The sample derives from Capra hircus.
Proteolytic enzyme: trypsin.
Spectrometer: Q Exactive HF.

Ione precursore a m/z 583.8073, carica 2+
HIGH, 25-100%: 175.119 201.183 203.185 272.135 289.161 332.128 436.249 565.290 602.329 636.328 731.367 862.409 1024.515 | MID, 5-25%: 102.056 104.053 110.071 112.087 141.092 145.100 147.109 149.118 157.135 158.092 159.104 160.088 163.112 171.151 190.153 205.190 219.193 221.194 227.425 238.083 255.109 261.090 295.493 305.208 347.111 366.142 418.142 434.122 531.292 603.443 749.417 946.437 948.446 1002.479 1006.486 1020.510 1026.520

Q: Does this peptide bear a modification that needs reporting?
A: Yes. Modification entry: an iTRAQ 8-plex tag on the N-terminus.

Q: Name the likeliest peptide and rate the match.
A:
* (itraq8)-MEALENR [0.98]

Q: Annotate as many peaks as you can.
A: 175.119: y1; 289.161: y2; 531.292: y4; 602.329: y5; 731.367: y6; 436.249: b1; 565.290: b2; 636.328: b3; 749.417: b4; 158.092: y1-17; 272.135: y2-17; 102.056: immonium E; 104.053: immonium M; 112.087: immonium R-17

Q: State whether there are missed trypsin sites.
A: Missed cleavages: none.

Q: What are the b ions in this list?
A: b1, b2, b3 and b4.